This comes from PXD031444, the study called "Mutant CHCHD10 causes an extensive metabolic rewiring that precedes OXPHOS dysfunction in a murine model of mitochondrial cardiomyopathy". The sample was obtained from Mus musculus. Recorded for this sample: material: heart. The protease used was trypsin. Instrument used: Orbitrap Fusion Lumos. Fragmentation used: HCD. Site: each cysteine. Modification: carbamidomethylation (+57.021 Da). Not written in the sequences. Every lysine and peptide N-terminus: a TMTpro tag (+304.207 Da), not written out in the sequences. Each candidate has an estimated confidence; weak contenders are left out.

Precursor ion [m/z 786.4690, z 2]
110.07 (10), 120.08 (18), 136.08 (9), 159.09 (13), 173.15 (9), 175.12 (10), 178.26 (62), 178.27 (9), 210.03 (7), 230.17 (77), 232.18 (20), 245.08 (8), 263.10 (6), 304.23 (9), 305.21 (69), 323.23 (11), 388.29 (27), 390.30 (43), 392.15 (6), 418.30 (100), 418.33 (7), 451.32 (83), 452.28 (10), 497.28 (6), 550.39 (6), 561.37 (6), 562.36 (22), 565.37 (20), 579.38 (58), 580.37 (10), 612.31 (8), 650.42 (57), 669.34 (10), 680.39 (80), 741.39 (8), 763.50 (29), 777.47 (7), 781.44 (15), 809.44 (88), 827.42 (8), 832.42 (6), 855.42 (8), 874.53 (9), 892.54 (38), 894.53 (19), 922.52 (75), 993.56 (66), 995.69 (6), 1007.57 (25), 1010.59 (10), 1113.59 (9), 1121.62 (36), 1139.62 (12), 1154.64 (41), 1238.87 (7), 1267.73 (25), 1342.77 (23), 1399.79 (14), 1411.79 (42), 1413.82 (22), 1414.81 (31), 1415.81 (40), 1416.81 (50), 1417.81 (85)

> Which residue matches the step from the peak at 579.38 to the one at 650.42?
The gap comes to 71.04. The residue that fits is alanine (A), residue mass 71.04.

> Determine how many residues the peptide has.
Residues: 8.

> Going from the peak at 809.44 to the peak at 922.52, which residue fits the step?
For a gap of 113.08, the match is leucine or isoleucine (L/I), with residue mass 113.08.

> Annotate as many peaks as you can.
451.32 y1 +K
579.38 y2 +Q
650.42 y3 +A
763.50 y4 +L
892.54 y5 +E
1007.57 y6 +D
1154.64 y7 +F
418.30 b1 +L
565.37 b2 +F
680.39 b3 +D
809.44 b4 +E
922.52 b5 +L
993.56 b6 +A
1121.62 b7 +Q
561.37 y2-H2O
562.36 y2-NH3
874.53 y5-H2O
390.30 a1
781.44 a4
894.53 a5
777.47 prec-H2O 2+
245.08 int(DE)
263.10 int(FD)
392.15 int(FDE)
120.08 imm. F
305.21 cleaved tag

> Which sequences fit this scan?
LFDELAQK
Estimated confidence: 0.99
Alternative assignments: none in contention

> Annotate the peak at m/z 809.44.
The ion b4 gives the peak at m/z 809.44; it corresponds to the first 4 residues (LFDE), charge 1+.